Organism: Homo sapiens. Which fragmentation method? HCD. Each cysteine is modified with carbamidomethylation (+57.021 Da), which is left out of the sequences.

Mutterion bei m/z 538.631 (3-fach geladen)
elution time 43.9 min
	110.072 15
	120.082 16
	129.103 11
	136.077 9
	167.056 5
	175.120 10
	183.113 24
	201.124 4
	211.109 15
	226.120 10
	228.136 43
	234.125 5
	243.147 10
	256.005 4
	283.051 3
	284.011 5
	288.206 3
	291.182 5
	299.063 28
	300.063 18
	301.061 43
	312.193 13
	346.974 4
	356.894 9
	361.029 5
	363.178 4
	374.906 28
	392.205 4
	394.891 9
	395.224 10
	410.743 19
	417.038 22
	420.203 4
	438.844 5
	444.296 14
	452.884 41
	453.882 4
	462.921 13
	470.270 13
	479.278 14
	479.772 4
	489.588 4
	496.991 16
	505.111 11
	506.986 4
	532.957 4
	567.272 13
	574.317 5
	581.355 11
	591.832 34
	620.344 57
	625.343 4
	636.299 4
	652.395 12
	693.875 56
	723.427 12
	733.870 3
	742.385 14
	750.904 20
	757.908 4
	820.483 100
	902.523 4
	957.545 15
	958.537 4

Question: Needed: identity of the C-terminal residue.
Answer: Arginine, symbol R.

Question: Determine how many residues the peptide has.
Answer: 15 amino acid residues.

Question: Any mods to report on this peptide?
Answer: No modification to report.

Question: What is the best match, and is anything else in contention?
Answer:
- LNFGPQHPAAHGVLR	almost certain

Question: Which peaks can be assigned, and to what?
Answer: y8 at 820.483, y12^2 at 620.344, y13^2 at 693.875, b2 at 228.136, y11^2 at 591.832, y14^2 at 750.904, y8^2 at 410.743, imm. F at 120.082, imm. H at 110.072, y9 at 957.545, b2-17 at 211.109, y9^2 at 479.278, y4 at 444.296, y14-17^2 at 742.385, y13^3 at 462.921, y7 at 723.427, y6 at 652.395, y5 at 581.355, y1 at 175.120, internal PQ at 226.120, y5^2 at 291.182, internal GPQH at 420.203, internal PQH at 363.178, precursor-17^3 at 532.957, y2 at 288.206